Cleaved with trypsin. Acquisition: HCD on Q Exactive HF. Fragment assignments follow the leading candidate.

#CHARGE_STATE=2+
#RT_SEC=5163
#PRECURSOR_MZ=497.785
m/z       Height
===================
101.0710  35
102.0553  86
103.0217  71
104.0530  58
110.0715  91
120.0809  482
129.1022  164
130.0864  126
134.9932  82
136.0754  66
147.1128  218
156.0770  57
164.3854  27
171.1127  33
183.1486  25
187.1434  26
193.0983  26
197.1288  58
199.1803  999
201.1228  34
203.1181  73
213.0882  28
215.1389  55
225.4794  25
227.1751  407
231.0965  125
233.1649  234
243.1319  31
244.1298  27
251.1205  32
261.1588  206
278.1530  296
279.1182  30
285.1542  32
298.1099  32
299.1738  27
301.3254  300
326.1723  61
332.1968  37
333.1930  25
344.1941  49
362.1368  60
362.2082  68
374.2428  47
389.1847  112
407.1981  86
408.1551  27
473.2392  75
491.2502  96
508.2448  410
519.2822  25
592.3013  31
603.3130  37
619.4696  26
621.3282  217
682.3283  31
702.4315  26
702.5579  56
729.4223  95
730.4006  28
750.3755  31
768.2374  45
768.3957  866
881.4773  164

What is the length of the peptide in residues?
A total of 8 residues.

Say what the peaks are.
[(102.0553, "imm(E)"), (104.0530, "imm(M)"), (120.0809, "imm(F)"), (129.1022, "y1-H2O"), (130.0864, "y1-NH3"), (147.1128, "y1"), (187.1434, "internal IT-CO"), (197.1288, "internal IT-H2O"), (199.1803, "a2"), (213.0882, "internal TE-H2O"), (215.1389, "internal IT"), (227.1751, "b2"), (231.0965, "internal TE"), (233.1649, "internal LF-CO"), (261.1588, "internal LF"), (278.1530, "y2"), (344.1941, "internal FIT-H2O"), (362.1368, "internal TEM"), (362.2082, "internal FIT"), (374.2428, "b3"), (389.1847, "y3-H2O"), (407.1981, "y3"), (491.2502, "internal FITE"), (508.2448, "y4"), (603.3130, "y5-H2O"), (621.3282, "y5"), (768.3957, "y6"), (881.4773, "y7")]

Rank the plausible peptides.
1) ILFITEMK	99%